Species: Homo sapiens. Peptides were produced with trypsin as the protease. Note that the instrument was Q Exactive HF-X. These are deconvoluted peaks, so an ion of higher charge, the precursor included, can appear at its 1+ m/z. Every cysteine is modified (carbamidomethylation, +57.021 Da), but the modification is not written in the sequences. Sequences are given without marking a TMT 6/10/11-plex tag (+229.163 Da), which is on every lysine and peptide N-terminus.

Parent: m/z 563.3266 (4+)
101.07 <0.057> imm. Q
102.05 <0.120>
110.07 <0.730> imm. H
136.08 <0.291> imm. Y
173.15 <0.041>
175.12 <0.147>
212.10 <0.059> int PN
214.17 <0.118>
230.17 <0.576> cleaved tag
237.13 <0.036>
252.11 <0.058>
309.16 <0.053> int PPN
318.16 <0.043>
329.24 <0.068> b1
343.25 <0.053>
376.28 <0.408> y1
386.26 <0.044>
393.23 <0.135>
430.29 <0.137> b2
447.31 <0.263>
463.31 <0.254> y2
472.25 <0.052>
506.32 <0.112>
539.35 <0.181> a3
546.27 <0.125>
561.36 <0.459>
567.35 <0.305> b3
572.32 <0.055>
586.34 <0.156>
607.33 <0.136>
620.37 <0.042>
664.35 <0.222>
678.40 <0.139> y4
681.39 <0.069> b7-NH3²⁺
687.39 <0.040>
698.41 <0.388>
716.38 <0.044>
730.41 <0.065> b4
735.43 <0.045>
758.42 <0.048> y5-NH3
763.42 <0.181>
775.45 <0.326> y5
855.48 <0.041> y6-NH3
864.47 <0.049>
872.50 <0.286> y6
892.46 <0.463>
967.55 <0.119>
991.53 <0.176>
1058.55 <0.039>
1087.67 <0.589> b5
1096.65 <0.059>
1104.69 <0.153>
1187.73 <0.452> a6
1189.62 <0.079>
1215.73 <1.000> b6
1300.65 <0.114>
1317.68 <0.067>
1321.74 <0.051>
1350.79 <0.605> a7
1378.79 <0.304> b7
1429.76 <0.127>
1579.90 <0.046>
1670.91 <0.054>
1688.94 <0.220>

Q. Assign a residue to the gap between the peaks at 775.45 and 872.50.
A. The gap comes to 97.05. The residue that fits is proline (P), residue mass 97.05.

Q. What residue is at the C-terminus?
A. It is lysine (K).

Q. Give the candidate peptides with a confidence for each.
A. VTHYKQYPPNTSK
Confidence: almost certain

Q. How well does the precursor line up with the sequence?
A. The m/z should be 563.3267 in theory, so the error is -0.2 ppm.

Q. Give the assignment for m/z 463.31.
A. The peak at m/z 463.31 is the ion y2, which here means the last 2 residues (SK), charge 1+.

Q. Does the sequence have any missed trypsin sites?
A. Yes, 1: after K5.

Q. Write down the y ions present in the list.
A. y1, y2, y4, y5 and y6.